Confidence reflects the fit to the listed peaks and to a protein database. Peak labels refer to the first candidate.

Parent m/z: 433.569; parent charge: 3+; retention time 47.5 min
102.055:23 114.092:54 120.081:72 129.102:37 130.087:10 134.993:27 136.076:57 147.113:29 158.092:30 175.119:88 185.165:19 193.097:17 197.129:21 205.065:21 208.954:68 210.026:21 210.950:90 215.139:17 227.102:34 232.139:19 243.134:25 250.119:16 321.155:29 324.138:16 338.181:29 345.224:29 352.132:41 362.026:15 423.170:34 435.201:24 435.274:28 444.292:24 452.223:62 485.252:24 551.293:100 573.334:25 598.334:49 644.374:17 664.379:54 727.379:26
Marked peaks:
* 120.081 = imm. F
* 136.076 = imm. Y
* 158.092 = y1-NH3
* 175.119 = y1
* 205.065 = b2
* 321.155 = y2-NH3
* 324.138 = a3
* 338.181 = y2
* 352.132 = b3
* 423.170 = b4
* 435.201 = y3-NH3
* 452.223 = y3
* 551.293 = y4
* 664.379 = y5
Match: M(ox)GFAVLLVNYR, very high, 99%
Modified residues: oxidation on M1 | Theoretical neutral mass: 1297.6853 Da | Residues the ladder does not order: M1-G2, V5-L6

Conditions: Organism of origin: Homo sapiens. The sample: material: ejaculated spermatozoa. Enzyme: trypsin. Peptides were fragmented with HCD.